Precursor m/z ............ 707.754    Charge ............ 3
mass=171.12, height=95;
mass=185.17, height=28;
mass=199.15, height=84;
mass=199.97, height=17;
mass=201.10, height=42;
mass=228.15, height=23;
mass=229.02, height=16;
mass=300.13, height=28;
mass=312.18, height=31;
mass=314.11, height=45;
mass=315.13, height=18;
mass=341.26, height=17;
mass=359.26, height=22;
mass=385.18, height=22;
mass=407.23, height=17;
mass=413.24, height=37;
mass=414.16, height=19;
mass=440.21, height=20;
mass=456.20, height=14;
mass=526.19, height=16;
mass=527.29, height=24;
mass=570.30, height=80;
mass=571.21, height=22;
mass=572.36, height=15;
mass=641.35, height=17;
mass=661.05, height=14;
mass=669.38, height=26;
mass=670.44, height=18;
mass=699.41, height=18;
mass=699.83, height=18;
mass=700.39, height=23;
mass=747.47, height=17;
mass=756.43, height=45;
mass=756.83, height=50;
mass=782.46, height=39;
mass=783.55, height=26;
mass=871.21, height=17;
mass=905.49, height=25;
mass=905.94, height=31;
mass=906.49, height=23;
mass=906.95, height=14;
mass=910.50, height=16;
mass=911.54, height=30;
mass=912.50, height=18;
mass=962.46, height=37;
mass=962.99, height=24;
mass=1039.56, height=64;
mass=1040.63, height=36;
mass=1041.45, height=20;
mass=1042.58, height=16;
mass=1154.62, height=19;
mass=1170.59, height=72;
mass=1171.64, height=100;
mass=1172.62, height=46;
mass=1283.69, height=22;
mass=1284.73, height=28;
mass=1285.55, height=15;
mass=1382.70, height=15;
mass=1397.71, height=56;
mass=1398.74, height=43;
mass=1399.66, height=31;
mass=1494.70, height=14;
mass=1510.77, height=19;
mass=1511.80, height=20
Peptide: VVLAEVINIMEQIVGRPIK (confidence 0.99)
Formula: C96H169N25O26S | Calculated mass: 2120.2391 Da | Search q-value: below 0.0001 | Protein: NAD-dependent epimerase/dehydratase (Tery_2514, Q111V4) | Location: 249-267 | Measured neutral mass: 2120.240 Da | Order not fixed by the main ion series: A4-V6, G15-K19
Peak annotations: 171.12 a2; 199.15 b2; 312.18 b3; 570.30 y5; 571.21 y5 isotope; 669.38 y6; 699.83 y12^2+; 756.43 y13^2+; 782.46 y7; 783.55 y7 isotope; 905.94 y16^2+; 910.50 y8; 962.46 y17^2+; 1039.56 y9; 1040.63 y9 isotope; 1170.59 y10; 1283.69 y11; 1397.71 y12; 1398.74 y12 isotope; 1510.77 y13; 1511.80 y13 isotope

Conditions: Source species: Trichodesmium erythraeum IMS101. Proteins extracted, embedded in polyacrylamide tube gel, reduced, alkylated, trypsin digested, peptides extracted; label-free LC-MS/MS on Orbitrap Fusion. Sample details: strain: IMS101. The digesting enzyme was trypsin. Spectra from Orbitrap Fusion. Fragment masses are of low resolution, good to about 0.5 m/z.